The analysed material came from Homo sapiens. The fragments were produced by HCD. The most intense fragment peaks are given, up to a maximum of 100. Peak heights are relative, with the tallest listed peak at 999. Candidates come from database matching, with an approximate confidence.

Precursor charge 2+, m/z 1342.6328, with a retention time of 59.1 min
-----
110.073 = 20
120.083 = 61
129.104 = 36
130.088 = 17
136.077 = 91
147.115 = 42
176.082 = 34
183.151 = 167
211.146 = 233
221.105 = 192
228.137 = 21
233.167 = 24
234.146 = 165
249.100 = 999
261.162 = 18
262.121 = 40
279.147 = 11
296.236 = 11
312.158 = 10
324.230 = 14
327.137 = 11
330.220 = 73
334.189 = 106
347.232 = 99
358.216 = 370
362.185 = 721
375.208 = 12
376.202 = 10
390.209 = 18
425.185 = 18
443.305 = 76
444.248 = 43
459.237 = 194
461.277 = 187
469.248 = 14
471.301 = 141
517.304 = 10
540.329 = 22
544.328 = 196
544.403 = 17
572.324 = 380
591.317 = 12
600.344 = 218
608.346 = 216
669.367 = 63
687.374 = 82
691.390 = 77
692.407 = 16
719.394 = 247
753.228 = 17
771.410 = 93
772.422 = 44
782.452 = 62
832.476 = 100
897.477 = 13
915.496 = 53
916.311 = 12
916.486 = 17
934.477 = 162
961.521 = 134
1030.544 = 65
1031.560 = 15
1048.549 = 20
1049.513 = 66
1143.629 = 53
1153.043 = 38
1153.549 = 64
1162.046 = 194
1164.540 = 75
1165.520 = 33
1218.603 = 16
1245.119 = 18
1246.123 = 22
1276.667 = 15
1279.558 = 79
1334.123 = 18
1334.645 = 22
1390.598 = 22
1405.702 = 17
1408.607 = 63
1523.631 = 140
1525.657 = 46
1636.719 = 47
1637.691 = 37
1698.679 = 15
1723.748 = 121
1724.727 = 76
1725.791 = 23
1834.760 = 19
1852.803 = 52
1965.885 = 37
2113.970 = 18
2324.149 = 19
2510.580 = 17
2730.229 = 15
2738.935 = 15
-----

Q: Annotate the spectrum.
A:
mz,ion
249.100,b2
362.185,b3
572.324,b5
358.216,internal PLF
719.394,b6
211.146,internal IP
600.344,internal PLFLE
608.346,y5
544.328,a5
459.237,b4
1162.046,y19²⁺
221.105,a2
461.277,y4
183.151,internal IP-CO
234.146,y2
934.477,y7
471.301,internal IPLF
1523.631,y12
961.521,b8
1723.748,y14
334.189,a3
832.476,b7
347.232,y3
771.410,y6
136.077,imm(Y)
687.374,internal PLFLES
1279.558,y10
1164.540,y9
1049.513,y8
1030.544,b9-H2O
1153.549,y19-H2O²⁺+i
1408.607,y11
120.083,imm(F)
1143.629,b10-H2O
1852.803,y15
1636.719,y13
444.248,y4-NH3
147.115,y1
262.121,internal FN
1153.043,y19-H2O²⁺
1965.885,y16
129.104,y1-H2O
233.167,internal LF-CO
1390.598,y11-H2O
228.137,internal NL
110.073,imm(H)
1048.549,b9
1834.760,y15-H2O
425.185,internal YFN
1334.123,precursor-NH3²⁺
261.162,internal LF
390.209,internal FLE
130.088,y1-NH3
1405.702,b12
1218.603,y20²⁺
1276.667,b11
324.230,internal IPL
375.208,internal FNL
591.317,y5-NH3
327.137,internal YY

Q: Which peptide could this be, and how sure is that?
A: [Gln->pyro-Glu]-QHIPLFLESIDEDDDYYFNLSK (prob. 0.99)